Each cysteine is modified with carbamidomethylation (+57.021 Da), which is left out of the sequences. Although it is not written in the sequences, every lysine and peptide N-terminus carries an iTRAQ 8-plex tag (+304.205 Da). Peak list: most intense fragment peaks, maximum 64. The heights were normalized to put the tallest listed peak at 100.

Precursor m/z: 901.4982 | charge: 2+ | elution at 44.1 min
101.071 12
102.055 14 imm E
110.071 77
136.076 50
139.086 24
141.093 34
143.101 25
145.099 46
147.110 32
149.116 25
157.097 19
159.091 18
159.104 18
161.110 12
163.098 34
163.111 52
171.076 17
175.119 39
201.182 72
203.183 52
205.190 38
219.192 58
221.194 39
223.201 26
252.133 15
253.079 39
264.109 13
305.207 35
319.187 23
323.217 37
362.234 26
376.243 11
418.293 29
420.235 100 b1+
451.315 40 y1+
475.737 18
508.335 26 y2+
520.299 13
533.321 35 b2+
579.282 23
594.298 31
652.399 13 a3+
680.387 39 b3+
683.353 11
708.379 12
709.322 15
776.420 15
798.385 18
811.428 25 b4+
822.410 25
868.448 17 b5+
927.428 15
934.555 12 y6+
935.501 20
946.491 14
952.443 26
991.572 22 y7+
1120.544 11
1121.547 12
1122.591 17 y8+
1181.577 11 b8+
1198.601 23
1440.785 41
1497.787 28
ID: DLFMGPSEIGK
Reliability: confident, 99%
Molecular formula: C67[13C]14H132N18[15N]2O23S; Theoretical neutral mass: 1800.9905 Da; Precursor error: -4.8 ppm; Cleavages seen: 8 of 10; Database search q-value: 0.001; Organism: Penaeus vannamei; Measured neutral mass: 1800.982 Da; Order taken from the database: P6-E8

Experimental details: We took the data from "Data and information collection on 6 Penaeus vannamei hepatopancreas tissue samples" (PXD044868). The sample under study is from Penaeus vannamei. Conditions of this sample: material: hepatopancreas; treatment: white spot syndrome virus infection; time: 12 h post infection. The peptides come from proteins digested with trypsin. MS instrument: Q Exactive HF.